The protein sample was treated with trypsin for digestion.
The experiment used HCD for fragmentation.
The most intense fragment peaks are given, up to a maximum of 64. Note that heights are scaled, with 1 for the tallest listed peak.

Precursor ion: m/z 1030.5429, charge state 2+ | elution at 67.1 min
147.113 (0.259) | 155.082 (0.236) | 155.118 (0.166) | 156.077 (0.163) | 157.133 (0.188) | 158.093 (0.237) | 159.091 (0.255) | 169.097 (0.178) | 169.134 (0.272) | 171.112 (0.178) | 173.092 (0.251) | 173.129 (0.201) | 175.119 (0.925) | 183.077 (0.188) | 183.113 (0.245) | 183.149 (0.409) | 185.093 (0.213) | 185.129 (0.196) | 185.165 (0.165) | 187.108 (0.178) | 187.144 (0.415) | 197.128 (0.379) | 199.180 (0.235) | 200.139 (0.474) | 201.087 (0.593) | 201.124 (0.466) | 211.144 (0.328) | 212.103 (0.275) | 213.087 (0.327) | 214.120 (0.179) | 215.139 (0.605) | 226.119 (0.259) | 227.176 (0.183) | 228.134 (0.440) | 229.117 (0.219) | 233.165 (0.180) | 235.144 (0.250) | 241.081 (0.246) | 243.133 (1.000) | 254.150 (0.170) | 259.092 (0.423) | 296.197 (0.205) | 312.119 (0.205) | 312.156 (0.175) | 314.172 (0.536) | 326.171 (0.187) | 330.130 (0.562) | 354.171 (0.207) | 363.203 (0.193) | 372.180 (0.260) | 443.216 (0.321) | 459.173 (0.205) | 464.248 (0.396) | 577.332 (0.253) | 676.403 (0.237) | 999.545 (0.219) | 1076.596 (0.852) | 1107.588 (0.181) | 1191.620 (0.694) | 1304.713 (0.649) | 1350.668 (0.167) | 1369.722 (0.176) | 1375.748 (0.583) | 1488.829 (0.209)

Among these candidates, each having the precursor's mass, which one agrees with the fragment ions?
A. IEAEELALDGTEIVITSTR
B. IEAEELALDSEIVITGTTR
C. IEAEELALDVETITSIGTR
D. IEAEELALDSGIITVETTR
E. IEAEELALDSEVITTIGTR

IEAEELALDGTEIVITSTR, choice A.

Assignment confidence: very strong, 99%
Marked peaks: 175.119 y1 | 363.203 y3 | 464.248 y4 | 577.332 y5 | 676.403 y6 | 1076.596 y10 | 1191.620 y11 | 1304.713 y12 | 1375.748 y13 | 1488.829 y14 | 243.133 b2 | 314.172 b3 | 443.216 b4 | 158.093 y1-NH3 | 215.139 a2 | 312.119 int. EAE-H2O | 330.130 int. EAE | 372.180 int. EEL | 459.173 int. EAEE